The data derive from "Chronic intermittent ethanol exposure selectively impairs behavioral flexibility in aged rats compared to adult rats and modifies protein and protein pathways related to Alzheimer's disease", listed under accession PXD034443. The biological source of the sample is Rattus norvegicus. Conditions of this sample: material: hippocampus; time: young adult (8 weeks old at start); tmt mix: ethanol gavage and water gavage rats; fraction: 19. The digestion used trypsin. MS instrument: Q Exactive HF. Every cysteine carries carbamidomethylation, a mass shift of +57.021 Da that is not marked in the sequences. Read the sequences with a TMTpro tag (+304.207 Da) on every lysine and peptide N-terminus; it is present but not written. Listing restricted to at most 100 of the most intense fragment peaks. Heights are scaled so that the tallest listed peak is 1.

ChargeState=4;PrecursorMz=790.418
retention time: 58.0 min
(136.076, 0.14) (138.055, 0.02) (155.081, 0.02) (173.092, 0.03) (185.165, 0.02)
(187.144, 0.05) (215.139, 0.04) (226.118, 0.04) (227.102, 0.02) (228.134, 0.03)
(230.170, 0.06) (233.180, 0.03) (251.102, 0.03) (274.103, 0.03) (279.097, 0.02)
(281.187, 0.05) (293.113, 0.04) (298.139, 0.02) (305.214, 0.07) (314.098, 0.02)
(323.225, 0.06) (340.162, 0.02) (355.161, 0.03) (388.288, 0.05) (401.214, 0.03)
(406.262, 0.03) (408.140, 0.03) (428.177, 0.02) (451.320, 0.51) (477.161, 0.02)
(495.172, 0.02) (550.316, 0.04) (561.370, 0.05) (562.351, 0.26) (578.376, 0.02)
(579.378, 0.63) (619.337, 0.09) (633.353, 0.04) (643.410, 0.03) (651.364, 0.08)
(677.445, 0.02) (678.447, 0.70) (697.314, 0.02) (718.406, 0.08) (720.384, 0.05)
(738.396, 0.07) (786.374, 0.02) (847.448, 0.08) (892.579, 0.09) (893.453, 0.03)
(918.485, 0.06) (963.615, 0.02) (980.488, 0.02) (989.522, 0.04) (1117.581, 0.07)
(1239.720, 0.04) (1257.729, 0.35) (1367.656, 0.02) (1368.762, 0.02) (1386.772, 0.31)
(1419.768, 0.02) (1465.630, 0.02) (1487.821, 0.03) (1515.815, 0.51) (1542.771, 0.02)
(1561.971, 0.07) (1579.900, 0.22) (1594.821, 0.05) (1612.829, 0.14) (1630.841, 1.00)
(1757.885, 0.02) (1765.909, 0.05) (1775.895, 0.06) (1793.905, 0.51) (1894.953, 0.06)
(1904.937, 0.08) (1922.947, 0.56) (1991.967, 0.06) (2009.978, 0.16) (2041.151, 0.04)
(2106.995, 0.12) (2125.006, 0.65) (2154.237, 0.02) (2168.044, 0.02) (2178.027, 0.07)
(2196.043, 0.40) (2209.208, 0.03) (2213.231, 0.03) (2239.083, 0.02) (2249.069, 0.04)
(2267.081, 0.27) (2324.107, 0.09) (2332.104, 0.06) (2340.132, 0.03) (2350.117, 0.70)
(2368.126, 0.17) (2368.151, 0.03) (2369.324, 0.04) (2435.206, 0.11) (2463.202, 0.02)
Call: TGSTSSKEEDYESDAATIVQK (prob. 99%)
Intensity explained: 83%
Cleavages seen: 18 of 20
Neutral mass: 3157.643 Da
Annotation: imm. Y = 136.076 | int AT-H2O = 155.081 | int AT = 173.092 | int TI-CO = 187.144 | int TI = 215.139 | int VQ = 228.134 | int DY-CO = 251.102 | int SDA = 274.103 | int DY = 279.097 | int YE = 293.113 | whole tag = 305.214 | b1+ = 406.262 | int EDY = 408.140 | y1+ = 451.320 | int DYES = 495.172 | b3+ = 550.316 | y2-H2O+ = 561.370 | y2-NH3+ = 562.351 | y2+ = 579.378 | b4-H2O+ = 633.353 | b4+ = 651.364 | y3+ = 678.447 | b5-H2O+ = 720.384 | b5+ = 738.396 | y5+ = 892.579 | y6+ = 963.615 | b7-H2O+ = 1239.720 | b7+ = 1257.729 | b8-H2O+ = 1368.762 | b8+ = 1386.772 | a9+ = 1487.821 | b9+ = 1515.815 | b10-H2O+ = 1612.829 | b10+ = 1630.841 | a11+ = 1765.909 | b11-H2O+ = 1775.895 | b11+ = 1793.905 | a12+ = 1894.953 | b12-H2O+ = 1904.937 | b12+ = 1922.947 | b13-H2O+ = 1991.967 | b13+ = 2009.978 | b14-H2O+ = 2106.995 | b14+ = 2125.006 | a15+ = 2168.044 | b15-H2O+ = 2178.027 | b15+ = 2196.043 | a16+ = 2239.083 | b16-H2O+ = 2249.069 | b16+ = 2267.081 | a17+ = 2340.132 | b17-H2O+ = 2350.117 | b17+ = 2368.126 | b18-H2O+ = 2463.202